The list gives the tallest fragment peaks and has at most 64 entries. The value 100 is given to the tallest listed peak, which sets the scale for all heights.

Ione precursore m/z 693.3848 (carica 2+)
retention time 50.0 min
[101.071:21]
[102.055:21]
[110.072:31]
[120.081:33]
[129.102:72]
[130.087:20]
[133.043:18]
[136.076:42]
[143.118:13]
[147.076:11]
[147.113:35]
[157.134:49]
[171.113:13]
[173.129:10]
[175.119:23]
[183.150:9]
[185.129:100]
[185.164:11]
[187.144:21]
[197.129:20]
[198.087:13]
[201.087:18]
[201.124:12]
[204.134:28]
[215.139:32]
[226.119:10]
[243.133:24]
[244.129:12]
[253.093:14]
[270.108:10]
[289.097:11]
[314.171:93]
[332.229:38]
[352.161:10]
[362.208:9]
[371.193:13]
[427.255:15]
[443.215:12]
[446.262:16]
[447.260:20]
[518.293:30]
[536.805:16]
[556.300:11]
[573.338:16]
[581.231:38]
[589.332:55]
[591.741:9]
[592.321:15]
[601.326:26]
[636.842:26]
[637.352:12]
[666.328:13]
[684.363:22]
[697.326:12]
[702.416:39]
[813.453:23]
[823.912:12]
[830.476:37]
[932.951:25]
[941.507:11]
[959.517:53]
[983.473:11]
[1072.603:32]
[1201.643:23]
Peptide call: LAELEQLAADKGK
ID confidence: secure
Chemical formula: C60H104N16O21
Calculated mass: 1384.7562 Da
Intensity explained: 67%
Backbone bonds with an ion: 12 of 12
Precursor neutral mass: 1384.755 Da
Stretches of unproven order: none
Fragment matches:
185.129  b_2+
314.171  b_3+
129.102  y_1-H2O+
589.332  y_6+
959.517  y_9+
157.134  a_2+
702.416  y_7+
332.229  y_3+
830.476  y_8+
147.113  y_1+
1072.603  y_10+
215.139  EL-CO internal
518.293  y_5+
204.134  y_2+
636.842  y_12++
601.326  y_11++
243.133  EL internal
1201.643  y_11+
813.453  y_8-NH3+
684.363  b_6+
101.071  Q immonium
102.055  E immonium
447.260  y_4+
130.087  y_1-NH3+
201.087  AE internal
536.805  y_10++
427.255  b_4+
592.321  y_11-H2O++
371.193  LEQ internal
443.215  AELE internal
244.129  DK internal
941.507  y_9-H2O+
556.300  b_5+

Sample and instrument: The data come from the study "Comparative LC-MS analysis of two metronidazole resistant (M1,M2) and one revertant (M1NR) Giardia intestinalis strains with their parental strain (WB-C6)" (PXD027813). Sample source (organism): Giardia lamblia ATCC 50803. Conditions of this sample: material: trophozoite cells; medium: TYI-S-33; strain: WB-C6; genotype: parental, metronidazole sensitive. The proteins had been digested by trypsin. Acquisition: HCD on Q Exactive Plus.